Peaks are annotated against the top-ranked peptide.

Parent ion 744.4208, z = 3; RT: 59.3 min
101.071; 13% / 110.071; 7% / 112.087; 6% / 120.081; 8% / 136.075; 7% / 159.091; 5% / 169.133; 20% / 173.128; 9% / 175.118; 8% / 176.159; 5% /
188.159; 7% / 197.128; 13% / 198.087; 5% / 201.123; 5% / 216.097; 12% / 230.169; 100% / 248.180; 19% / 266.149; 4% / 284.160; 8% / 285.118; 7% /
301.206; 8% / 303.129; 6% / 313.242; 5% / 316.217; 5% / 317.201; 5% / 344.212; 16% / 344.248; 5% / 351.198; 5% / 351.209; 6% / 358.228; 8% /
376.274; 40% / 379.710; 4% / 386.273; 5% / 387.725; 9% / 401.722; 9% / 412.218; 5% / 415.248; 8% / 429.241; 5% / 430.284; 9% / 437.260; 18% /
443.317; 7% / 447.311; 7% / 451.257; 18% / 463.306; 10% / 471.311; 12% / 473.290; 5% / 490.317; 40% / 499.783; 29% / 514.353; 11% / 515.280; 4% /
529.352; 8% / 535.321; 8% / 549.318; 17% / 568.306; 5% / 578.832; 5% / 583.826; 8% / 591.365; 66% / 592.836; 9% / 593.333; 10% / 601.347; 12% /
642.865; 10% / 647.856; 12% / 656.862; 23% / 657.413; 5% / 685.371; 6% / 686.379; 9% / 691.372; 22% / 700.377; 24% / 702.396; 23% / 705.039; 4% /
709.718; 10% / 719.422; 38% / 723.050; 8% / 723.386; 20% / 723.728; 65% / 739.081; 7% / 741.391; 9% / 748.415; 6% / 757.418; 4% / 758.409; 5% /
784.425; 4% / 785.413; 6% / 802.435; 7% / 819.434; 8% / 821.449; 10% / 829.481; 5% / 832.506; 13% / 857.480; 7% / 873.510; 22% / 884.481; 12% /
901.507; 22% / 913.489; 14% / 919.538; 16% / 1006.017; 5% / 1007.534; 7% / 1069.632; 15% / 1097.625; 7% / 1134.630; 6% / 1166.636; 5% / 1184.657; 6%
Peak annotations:
376.274  y1 +K(tmt)
490.317  y2 +N
591.365  y3 +T
719.422  y4 +Q
832.506  y5 +L
919.538  y6 +S
1134.630  y8 +SQ
386.273  b1 +(tmt)-R
351.198  b3(2+) +WE
802.435  b4 +T
401.722  b4(2+)
901.507  b5 +V
451.257  b5(2+)
499.783  b6(2+) +P
1097.625  b7 +V
549.318  b7(2+)
1184.657  b8 +S
592.836  b8(2+)
656.862  b9(2+) +Q
700.377  b10(2+) +S
473.290  y2-NH3
702.396  y4-NH3
351.209  y4-H2O(2+)
757.418  y12-NH3(2+)
821.449  y13-H2O(2+)
784.425  b4-H2O
785.413  b4-NH3
884.481  b5-NH3
583.826  b8-H2O(2+)
647.856  b9-H2O(2+)
691.372  b10-H2O(2+)
873.510  a5
1069.632  a7
169.133  internal-VP-CO
173.128  internal-TV-CO
197.128  internal-VP
198.087  internal-SQ-H2O
201.123  internal-TV
216.097  internal-SQ
266.149  internal-PVS-H2O
284.160  internal-PVS
285.118  internal-SQS-H2O
303.129  internal-SQS
412.218  internal-PVSQ
101.071  imm. Q
112.087  imm. R-NH3
159.091  imm. W
230.169  intact tag
593.333  b8(2+) isotope
Putative peptide: (tmt)-RWETVPVSQSLQTNK(tmt) (prob. 99%)
Mods: a TMT 6/10/11-plex tag on the N-terminus and a TMT 6/10/11-plex tag on K15
Molecular formula: C93[13C]8H165N25[15N]2O29
Calculated mass: 2230.2476 Da
Backbone bonds with an ion: 13 of 14
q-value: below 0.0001
From protein: Vacuolar protein-sorting-associated protein 36 (Vps36, Q91XD6)
Species: Mus musculus
Neutral mass: 2230.241 Da
Order not fixed by the main ion series: W2-E3

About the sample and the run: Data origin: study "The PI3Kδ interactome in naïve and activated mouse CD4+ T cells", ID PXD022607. Sample species: Mus musculus. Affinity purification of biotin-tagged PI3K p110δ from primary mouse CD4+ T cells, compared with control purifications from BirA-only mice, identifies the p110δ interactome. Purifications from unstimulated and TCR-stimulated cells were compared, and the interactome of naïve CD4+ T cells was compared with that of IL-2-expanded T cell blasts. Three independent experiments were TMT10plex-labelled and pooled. The sample: material: CD4+ T cell blasts; extract: streptavidin affinity purification; mixed: p110δ-AviTag vs control pull-down, unstimulated vs TCR-stimulated. Protease: trypsin. Spectra were recorded on Q Exactive Plus using HCD fragmentation.